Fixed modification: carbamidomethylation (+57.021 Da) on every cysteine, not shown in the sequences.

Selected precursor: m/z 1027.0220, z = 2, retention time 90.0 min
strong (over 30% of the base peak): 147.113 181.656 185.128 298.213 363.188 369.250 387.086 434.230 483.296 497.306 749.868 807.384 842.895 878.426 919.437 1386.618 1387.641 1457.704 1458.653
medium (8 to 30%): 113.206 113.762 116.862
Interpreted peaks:
y1 +K	147.113
y3 +SE	363.188
y4 +A	434.230
y8	919.437
y12	1386.618
y15^2 +GVA	807.384
y16^2 +A	842.895
y17^2 +A	878.426
b2 +AL	185.128
b3 +I	298.213
b4 +A	369.250
b6 +AG	497.306
Leading candidate: ALIAAGVAGSHWEDQLASEK
Est. probability: 99%
Theoretical neutral mass: 2052.0276 Da
Precursor error: +0.9 ppm
Explained intensity: 61%
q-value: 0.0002
Neutral mass: 2052.029 Da

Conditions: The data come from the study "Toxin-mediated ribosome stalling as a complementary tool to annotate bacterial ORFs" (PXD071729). Origin (species): Mycobacterium tuberculosis H37Rv. The sample was digested using trypsin. The instrument used was Orbitrap Eclipse.